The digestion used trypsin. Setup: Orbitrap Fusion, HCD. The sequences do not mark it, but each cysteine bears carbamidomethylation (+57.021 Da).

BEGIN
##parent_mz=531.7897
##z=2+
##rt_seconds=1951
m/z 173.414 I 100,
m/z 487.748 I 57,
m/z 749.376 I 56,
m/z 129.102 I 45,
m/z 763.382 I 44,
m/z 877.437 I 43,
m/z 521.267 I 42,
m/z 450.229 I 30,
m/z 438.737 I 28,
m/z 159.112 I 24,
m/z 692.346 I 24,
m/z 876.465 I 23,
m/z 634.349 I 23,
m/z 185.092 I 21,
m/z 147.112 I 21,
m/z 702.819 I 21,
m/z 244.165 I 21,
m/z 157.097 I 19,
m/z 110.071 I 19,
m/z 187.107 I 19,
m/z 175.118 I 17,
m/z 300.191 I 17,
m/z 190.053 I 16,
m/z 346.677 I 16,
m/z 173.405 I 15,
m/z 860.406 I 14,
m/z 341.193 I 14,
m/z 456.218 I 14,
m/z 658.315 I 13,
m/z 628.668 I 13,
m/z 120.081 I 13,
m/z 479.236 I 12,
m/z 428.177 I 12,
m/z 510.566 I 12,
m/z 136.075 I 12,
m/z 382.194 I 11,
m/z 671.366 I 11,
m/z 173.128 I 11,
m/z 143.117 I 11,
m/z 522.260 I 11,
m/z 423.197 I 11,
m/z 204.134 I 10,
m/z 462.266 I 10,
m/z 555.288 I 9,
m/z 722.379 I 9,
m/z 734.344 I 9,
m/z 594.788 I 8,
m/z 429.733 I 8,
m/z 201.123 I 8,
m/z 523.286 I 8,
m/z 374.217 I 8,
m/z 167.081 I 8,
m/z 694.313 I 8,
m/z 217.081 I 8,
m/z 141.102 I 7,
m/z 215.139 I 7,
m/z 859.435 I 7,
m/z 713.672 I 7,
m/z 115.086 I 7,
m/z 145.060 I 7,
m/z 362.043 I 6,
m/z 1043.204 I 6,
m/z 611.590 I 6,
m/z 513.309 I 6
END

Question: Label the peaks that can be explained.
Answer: 110.07 is immonium H, 129.10 is y1-H2O, 147.11 is y1, 159.11 is a2, 187.11 is b2, 204.13 is y2, 300.19 is b3, 341.19 is y3, 346.68 is y6++, 382.19 is y7++, 423.20 is internal AHVD, 429.73 is y8-H2O++, 438.74 is y8++, 456.22 is y4, 555.29 is y5, 692.35 is y6, 722.38 is b7, 763.38 is y7, 859.44 is b8, 876.47 is y8

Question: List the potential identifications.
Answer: SVIAHVDHGK
Reliability: 99%

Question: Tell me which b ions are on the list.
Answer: b2, b3, b7 and b8.

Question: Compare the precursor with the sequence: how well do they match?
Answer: m/z (calc) = 531.7882; error = +2.9 ppm.

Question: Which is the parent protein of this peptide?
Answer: Elongation factor 2 (EEF2, P13639), residues 23 to 32.